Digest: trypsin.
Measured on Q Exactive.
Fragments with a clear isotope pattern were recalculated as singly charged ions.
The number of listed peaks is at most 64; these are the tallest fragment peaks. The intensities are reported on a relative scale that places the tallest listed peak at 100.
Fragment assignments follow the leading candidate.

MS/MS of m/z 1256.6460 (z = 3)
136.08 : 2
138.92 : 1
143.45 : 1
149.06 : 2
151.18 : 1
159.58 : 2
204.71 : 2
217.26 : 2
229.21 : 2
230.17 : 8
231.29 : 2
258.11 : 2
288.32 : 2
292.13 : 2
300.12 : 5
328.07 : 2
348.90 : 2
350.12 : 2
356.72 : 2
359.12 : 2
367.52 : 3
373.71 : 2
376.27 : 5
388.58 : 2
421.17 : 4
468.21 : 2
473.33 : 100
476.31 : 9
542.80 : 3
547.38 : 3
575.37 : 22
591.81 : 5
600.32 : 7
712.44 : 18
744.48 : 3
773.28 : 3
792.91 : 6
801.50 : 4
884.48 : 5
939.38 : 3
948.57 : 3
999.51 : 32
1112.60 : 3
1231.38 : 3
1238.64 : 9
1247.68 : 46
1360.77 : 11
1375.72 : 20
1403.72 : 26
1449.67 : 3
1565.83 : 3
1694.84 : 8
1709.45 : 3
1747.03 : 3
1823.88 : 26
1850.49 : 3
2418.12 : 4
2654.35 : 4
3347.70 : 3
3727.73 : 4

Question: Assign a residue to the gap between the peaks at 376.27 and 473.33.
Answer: The peaks are 97.06 apart, matching proline (P) with residue mass 97.05.

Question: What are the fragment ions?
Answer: 136.08 = imm Y | 230.17 = cleaved tag | 258.11 = QE internal | 292.13 = YQ internal | 300.12 = PSD internal | 356.72 = b4^2+ | 359.12 = DEN internal | 376.27 = y1 | 421.17 = YQE internal | 473.33 = y2 | 476.31 = b2 | 547.38 = a3 | 575.37 = b3 | 600.32 = b9^2+ | 712.44 = b4 | 744.48 = y5 | 801.50 = y6 | 884.48 = b6 | 948.57 = y7 | 999.51 = b7 | 1112.60 = b8 | 1238.64 = b10-18 | 1247.68 = y10 | 1360.77 = y11 | 1375.72 = a11 | 1403.72 = b11 | 1694.84 = b13 | 1823.88 = b14

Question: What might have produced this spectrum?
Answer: (tmt)-VFVHGDDLSGFYQEIDENILPSDFGGTLPK(tmt), 99%